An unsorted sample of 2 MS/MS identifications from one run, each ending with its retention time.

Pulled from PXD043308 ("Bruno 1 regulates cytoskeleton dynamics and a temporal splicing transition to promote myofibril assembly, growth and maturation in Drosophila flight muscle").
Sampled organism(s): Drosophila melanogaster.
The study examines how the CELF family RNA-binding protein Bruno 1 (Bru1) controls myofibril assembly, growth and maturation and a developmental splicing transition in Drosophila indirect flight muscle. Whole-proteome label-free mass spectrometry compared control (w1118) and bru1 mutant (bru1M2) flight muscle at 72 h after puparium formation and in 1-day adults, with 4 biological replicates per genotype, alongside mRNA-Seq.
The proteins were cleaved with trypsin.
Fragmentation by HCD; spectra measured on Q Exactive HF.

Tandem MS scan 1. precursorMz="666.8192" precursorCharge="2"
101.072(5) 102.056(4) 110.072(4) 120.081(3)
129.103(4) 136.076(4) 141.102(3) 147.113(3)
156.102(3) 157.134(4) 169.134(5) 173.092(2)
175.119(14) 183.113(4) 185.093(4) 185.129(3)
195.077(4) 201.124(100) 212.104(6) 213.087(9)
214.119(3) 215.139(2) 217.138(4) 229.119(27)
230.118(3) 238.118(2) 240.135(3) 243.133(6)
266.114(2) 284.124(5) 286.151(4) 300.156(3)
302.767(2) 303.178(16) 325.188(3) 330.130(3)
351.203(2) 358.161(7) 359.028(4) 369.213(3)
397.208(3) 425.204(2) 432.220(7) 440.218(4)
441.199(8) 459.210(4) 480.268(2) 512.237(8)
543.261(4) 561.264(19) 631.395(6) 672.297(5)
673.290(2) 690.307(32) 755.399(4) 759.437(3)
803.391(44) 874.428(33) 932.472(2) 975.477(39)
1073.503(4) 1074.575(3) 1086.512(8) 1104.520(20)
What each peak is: 175.119 -> y1, 303.178 -> y2, 432.220 -> y3, 561.264 -> y4, 690.307 -> y5, 803.391 -> y6, 874.428 -> y7, 975.477 -> y8, 1104.520 -> y9, 229.119 -> b2, 358.161 -> b3, 459.210 -> b4, 286.151 -> y2-NH3, 672.297 -> y5-H2O, 1086.512 -> y9-H2O, 441.199 -> b4-H2O, 512.237 -> b5-H2O, 201.124 -> a2, 157.134 -> AL-CO internal, 173.092 -> TA internal, 185.129 -> AL internal, 215.139 -> IQ(deam)-CO internal, 243.133 -> IQ(deam) internal, 101.072 -> imm. Q, 102.056 -> imm. E
Suggested sequence: DIQ(deam)TALEEEQR [99%]
RT: 50.0 min

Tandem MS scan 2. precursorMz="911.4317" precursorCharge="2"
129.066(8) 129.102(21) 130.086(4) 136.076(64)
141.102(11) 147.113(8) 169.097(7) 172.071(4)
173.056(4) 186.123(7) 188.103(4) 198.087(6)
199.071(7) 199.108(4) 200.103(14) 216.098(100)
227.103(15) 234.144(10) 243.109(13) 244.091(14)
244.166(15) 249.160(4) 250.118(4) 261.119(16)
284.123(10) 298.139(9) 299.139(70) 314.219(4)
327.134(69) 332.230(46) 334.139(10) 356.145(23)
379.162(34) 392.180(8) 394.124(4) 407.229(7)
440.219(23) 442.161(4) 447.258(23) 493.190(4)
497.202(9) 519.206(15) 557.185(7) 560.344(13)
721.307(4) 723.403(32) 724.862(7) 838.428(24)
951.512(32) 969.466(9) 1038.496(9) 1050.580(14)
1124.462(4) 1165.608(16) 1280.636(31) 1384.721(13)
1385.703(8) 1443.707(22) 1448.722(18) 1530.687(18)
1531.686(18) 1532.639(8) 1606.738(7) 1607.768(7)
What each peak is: 147.113 -> y1, 332.230 -> y2, 447.258 -> y3, 560.344 -> y4, 723.403 -> y5, 838.428 -> y6, 951.512 -> y7, 1050.580 -> y8, 1165.608 -> y9, 1280.636 -> y10, 1443.707 -> y11, 216.098 -> b2, 379.162 -> b3, 129.102 -> y1-H2O, 130.086 -> y1-NH3, 314.219 -> y2-H2O, 198.087 -> b2-H2O, 199.071 -> b2-NH3, 188.103 -> a2, 299.139 -> YY-CO internal, 327.134 -> YY internal, 392.180 -> IDY internal, 394.124 -> YDD internal, 442.161 -> YYD internal, 493.190 -> YDDV internal, 557.185 -> YYDD internal, 136.076 -> imm. Y
Suggested sequence: TNYYDDVIDYIDK(cam)K [90%]
RT: 64.5 min